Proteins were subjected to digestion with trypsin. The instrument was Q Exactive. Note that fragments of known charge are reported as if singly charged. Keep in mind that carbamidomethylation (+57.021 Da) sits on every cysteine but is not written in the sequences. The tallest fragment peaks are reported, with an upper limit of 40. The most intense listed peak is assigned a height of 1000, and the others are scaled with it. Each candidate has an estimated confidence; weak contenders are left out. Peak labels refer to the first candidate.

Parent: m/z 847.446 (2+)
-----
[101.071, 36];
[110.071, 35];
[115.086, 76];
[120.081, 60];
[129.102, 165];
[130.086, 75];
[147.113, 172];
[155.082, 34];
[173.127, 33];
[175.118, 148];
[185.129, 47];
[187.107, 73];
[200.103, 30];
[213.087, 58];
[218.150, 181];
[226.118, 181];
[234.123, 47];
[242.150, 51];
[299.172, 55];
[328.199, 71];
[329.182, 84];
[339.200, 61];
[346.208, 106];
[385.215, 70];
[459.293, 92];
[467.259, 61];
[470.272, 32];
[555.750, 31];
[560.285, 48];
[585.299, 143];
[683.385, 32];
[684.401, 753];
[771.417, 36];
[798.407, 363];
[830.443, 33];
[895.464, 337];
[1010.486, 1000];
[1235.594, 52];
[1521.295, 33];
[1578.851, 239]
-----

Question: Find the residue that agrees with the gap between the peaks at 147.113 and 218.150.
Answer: Here the gap is 71.037, a match for alanine (A) with its residue mass of 71.037.

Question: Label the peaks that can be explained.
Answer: imm(Q) = 101.071, y1-H2O = 129.102, y1-NH3 = 130.086, y1 = 147.113, a2 = 187.107, internal QA = 200.103, internal PD = 213.087, y2 = 218.150, internal PQ = 226.118, internal QL = 242.150, y3-H2O = 328.199, y3-NH3 = 329.182, internal PQL = 339.200, y3 = 346.208, y4 = 459.293, internal PQLQ = 467.259, b4 = 470.272, b5 = 585.299, y6 = 684.401, b7 = 798.407, b8 = 895.464, b9 = 1010.486, b11 = 1235.594, y14 = 1578.851

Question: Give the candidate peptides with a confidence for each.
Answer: DVRVDNVPDPQLQAK (0.99)

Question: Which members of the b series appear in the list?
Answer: b4, b5, b7, b8, b9 and b11.

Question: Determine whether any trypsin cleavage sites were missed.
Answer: After R3; 1 in total.